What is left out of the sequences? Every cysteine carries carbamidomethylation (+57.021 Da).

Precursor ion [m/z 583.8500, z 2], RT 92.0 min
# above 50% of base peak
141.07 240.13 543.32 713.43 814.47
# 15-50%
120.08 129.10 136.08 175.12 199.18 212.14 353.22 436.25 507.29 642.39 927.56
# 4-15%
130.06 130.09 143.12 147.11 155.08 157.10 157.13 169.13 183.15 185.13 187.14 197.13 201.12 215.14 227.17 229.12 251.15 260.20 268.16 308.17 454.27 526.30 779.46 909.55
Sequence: [+43.0058]-PVLTAVPGITR
How sure: fairly high, 90%
Mods: carbamylation on the N-terminus; Error: +3.0 ppm; Share of listed intensity explained: 76%; Cleavages seen: 7 of 10; Species: Homo sapiens; Order not shown by the fragments: P7-T10
Fragment annotation: 141.07 -> b1, 155.08 -> int(PG), 169.13 -> int(VP-CO), 175.12 -> y1, 187.14 -> int(LT-CO), 197.13 -> int(VP), 212.14 -> a2, 215.14 -> int(LT), 240.13 -> b2, 268.16 -> int(AVP), 353.22 -> b3, 436.25 -> b4-H2O, 454.27 -> b4, 507.29 -> b5-H2O, 526.30 -> y5-NH3, 543.32 -> y5, 642.39 -> y6, 713.43 -> y7, 814.47 -> y8, 909.55 -> y9-H2O, 927.56 -> y9

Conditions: Biological source: Homo sapiens. Sample details: run type: fraction series; strain: HEK293; material: cells; dose: 1 mg peptide; fraction: 04. Cleaved with trypsin. Fragmented using HCD.